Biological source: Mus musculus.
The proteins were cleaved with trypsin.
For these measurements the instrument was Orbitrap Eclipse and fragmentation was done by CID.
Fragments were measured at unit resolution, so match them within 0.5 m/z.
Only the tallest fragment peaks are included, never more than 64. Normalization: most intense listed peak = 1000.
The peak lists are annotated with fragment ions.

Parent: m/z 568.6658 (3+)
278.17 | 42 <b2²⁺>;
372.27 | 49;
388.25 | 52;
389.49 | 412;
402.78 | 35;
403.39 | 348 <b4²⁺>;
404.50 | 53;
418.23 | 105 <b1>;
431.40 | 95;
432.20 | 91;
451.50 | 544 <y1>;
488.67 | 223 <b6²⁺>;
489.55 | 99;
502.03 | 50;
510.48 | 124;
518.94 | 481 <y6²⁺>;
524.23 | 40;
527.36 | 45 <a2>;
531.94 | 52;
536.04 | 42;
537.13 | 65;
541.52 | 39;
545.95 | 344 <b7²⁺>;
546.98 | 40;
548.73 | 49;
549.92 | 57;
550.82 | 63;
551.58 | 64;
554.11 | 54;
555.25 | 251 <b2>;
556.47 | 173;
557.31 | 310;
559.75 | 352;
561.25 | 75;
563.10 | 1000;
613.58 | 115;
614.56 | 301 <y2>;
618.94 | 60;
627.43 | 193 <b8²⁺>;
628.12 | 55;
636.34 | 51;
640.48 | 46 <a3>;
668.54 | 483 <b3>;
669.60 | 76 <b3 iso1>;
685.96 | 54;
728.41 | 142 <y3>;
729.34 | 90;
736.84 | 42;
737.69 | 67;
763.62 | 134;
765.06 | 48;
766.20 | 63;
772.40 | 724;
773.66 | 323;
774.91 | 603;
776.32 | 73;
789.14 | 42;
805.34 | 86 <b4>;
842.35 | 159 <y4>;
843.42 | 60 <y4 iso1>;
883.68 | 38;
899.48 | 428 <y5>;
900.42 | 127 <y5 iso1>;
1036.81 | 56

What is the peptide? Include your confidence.
(+304.21)-IHLHGNNYK(+304.21)
Match confidence: 99%
Alternative assignments: -